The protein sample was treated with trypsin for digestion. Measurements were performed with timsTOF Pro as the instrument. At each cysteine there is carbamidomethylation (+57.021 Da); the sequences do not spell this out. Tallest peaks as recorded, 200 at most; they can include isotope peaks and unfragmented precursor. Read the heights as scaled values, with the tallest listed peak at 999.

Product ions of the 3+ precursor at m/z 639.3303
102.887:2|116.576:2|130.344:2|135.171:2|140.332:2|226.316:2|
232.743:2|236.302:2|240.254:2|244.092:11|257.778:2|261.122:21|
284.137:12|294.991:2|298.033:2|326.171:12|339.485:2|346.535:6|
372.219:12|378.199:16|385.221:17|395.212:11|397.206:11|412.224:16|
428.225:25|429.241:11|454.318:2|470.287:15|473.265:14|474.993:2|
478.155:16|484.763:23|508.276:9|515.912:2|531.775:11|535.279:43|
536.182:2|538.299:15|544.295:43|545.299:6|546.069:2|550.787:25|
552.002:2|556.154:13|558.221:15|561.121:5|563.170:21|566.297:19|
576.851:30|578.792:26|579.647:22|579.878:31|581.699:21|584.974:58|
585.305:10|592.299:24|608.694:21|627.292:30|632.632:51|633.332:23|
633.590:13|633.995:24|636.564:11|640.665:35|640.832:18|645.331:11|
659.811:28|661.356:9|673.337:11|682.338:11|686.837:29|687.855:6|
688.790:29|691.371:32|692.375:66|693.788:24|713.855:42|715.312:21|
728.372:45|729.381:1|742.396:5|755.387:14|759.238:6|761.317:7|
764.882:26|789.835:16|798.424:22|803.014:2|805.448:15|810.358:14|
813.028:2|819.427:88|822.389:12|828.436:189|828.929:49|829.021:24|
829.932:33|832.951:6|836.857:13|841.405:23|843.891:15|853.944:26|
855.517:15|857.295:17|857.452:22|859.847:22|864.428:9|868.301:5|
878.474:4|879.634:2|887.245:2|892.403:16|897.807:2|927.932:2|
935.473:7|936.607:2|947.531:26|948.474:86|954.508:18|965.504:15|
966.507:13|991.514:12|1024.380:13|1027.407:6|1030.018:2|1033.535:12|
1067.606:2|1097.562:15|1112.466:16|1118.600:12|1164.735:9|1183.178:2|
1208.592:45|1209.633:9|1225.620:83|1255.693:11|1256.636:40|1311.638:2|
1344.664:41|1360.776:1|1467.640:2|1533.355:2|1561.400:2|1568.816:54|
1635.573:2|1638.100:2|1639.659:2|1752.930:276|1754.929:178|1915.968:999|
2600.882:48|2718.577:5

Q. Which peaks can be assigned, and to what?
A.
372.22 y(4)
473.27 y(5)
691.37 y(7)
819.43 y(9)
948.47 y(10)
1118.60 y(12)
728.37 y(15)++
1568.82 y(16)
828.44 y(17)++
1752.93 y(18)
584.97 y(18)+++
261.12 b(2)
661.36 b(6)
798.42 b(7)
428.23 b(8)++
484.76 b(9)++
1097.56 b(10)
1225.62 b(12)
686.84 b(13)++
550.79 y(12)-H2O++
633.33 p-H2O+++
585.31 y(18)+++ M+1

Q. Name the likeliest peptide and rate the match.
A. YPSLSLHGIEGAFATPGAK
ID confidence: near certain